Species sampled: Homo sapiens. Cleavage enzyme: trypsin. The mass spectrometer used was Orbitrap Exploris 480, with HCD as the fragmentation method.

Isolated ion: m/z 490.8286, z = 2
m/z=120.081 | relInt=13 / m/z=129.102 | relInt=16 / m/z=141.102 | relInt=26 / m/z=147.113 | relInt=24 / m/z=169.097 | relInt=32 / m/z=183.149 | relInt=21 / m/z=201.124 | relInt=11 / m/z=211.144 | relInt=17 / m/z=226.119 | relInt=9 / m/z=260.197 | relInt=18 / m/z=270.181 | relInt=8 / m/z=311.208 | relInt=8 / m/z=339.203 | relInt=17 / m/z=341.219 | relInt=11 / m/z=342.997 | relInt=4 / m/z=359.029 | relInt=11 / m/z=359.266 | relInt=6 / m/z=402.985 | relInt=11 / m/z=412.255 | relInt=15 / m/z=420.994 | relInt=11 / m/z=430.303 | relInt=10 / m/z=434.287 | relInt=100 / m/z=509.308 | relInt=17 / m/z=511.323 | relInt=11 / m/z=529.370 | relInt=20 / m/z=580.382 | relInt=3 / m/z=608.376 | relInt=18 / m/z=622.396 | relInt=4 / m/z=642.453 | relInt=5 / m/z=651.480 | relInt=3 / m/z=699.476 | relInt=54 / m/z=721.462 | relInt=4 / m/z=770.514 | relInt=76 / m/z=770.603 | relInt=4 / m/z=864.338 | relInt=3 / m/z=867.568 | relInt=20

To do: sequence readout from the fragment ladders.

Precursor record: m/z 490.8286 | charge 2+ | neutral mass 979.643 Da.

The y series goes from the C-terminus, and its starting value is water plus a proton (19.018):
y1 147.113: +128.095 = K
y2 260.197: +113.084 = L/I
y3 359.266: +99.069 = V
y4 430.303: +71.037 = A
y5 529.370: +99.067 = V
y6 642.453: +113.083 = L/I
y7 699.476: +57.023 = G
y8 770.514: +71.038 = A
y9 867.568: +97.054 = P
Remainder from the last y ion to MH+: 113.08 = L/I

Start at 1.007 (a proton) and follow the b series from the N-terminus:
b2 211.144: +210.137 = possibly L/I + P
b? 339.203: +128.059 = possibly Q, or A + G
b? 622.396: +283.193 = a stretch of undetermined residues
b? 721.462: +99.066 = V
From the final b ion to the whole peptide (MH+ minus water): 241.18 = possibly K + L/I

The matched peptide is LPAGIVAVLK, calculated mass 979.643 Da. The steps do not tell L from I, so the letters chosen there are not shown by the ladders.

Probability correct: 99%
Assignments:
mz,ion
434.287,y9++
770.514,y8+
699.476,y7+
169.097,internal-PA
141.102,internal-PA-CO
147.113,y1+
183.149,a2+
529.370,y5+
867.568,y9+
260.197,y2+
339.203,b4+
509.308,internal-PAGIVA
211.144,b2+
129.102,y1-H2O+
341.219,internal-AGIV
430.303,y4+
226.119,internal-PAG
270.181,internal-GIV
311.208,a4+
359.266,y3+
642.453,y6+
721.462,b8+
622.396,b7+